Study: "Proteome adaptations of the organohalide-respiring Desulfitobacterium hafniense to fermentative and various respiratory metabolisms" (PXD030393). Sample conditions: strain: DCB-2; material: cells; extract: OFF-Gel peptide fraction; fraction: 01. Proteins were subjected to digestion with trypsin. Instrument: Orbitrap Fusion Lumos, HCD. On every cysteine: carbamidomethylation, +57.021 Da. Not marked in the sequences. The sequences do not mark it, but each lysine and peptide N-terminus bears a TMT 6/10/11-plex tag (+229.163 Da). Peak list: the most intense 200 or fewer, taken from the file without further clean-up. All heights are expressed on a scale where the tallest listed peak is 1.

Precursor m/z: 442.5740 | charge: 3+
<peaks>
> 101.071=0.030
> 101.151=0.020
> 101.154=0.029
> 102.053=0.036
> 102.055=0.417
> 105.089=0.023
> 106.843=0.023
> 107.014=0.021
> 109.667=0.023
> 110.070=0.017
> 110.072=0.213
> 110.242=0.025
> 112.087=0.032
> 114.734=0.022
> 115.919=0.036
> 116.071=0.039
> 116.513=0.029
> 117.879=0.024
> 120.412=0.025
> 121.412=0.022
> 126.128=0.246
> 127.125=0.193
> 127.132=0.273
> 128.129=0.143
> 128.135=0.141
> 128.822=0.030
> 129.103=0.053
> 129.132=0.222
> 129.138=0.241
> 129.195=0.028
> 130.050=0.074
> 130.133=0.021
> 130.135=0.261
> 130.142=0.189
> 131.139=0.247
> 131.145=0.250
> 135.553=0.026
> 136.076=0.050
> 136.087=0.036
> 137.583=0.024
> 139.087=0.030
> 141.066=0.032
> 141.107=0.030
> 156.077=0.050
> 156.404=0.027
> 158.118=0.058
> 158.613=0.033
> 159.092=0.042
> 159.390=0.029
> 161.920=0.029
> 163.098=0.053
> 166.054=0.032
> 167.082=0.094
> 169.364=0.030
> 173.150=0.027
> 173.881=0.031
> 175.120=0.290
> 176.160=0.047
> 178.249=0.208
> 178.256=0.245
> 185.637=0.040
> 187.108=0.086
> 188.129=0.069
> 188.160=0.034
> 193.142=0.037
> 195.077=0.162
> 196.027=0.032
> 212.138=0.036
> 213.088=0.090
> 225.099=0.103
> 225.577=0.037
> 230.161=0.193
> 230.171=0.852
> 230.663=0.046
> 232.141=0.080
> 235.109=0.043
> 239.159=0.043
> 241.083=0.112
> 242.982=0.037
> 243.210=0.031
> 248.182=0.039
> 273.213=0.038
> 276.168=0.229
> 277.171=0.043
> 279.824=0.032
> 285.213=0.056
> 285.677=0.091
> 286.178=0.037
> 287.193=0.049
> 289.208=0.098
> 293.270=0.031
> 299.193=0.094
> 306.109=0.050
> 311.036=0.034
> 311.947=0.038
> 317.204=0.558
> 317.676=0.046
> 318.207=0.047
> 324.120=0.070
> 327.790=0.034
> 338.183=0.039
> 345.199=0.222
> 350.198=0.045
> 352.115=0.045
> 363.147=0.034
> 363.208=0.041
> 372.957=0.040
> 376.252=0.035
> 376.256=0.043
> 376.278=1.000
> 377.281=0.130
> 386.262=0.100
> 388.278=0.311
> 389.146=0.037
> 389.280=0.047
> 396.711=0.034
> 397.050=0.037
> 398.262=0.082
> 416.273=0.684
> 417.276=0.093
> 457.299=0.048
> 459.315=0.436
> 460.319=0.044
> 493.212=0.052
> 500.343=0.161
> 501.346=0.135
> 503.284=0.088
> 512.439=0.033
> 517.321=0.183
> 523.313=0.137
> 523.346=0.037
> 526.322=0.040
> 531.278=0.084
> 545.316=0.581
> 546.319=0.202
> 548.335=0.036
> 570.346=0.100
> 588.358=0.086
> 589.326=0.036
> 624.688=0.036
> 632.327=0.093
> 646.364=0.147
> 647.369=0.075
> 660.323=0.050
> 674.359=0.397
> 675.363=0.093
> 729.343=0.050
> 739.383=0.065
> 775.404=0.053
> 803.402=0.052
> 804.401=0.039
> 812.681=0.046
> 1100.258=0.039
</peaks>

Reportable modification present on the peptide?
Reportable modification: yes; oxidation on M6.

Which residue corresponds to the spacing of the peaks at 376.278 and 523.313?
The match is methionine (M) with oxidation: gap 147.035, residue mass 147.035.

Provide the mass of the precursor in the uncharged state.
The m/z less the proton mass (1.00728), all multiplied by 3, is 1324.700 Da.

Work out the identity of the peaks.
376.278 = y1 | 523.313 = y2 | 317.204 = b1 | 416.273 = b2 | 545.316 = b3 | 674.359 = b4 | 803.402 = b5 | 459.315 = y2-64 | 588.358 = y3-64 | 317.676 = y3-18^2 | 398.262 = b2-18 | 289.208 = a1 | 388.278 = a2 | 517.321 = a3 | 646.364 = a4 | 775.404 = a5 | 102.055 = immonium E | 230.171 = tag ion | 126.128 = reporter | 127.125 = reporter | 127.132 = reporter | 128.129 = reporter | 128.135 = reporter | 129.132 = reporter | 129.138 = reporter | 130.133 = reporter | 130.135 = reporter | 130.142 = reporter | 131.139 = reporter | 131.145 = reporter | 318.207 = b1 13C | 377.281 = y1 13C | 389.280 = a2 13C | 417.276 = b2 13C | 460.319 = y2-64 13C | 546.319 = b3 13C | 647.369 = a4 13C | 675.363 = b4 13C | 804.401 = b5 13C

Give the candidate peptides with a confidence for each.
SVEEEM(ox)K
Estimated probability: 0.99
Runners-up: none close

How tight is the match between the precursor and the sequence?
That is an error of +3.9 ppm, since the calculated m/z is 442.5723.

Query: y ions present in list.
y1 and y2.